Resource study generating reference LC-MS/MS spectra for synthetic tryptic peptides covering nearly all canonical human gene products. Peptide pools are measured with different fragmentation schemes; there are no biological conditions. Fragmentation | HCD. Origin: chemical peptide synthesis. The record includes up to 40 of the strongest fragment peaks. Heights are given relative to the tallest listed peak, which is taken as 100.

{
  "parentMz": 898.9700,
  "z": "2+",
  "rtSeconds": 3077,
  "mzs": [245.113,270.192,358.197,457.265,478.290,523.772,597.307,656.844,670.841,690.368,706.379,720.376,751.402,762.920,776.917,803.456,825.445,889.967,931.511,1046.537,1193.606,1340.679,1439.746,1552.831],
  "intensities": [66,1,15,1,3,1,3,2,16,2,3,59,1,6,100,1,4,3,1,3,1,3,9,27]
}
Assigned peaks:
245.113: y2
270.192: b2
358.197: y3
457.265: y4
478.290: b4
523.772: b9++
597.307: b10++
670.841: b11++
690.368: b6
720.376: b12++
751.402: y6
776.917: b13++
803.456: b7
825.445: b14++
889.967: precursor-H2O++
931.511: b8
1046.537: b9
1193.606: b10
1340.679: b11
1439.746: b12
1552.831: b13
Top hit: LRHAPDLQDFFVLPE
Reliability: almost certain
Modified residues: none
Chemical formula: C84H125N21O23
Theoretical neutral mass: 1795.9257 Da
Mass error: -0.2 ppm
Order not fixed by the main ion series: L1-R2, H3-A4, P5-D6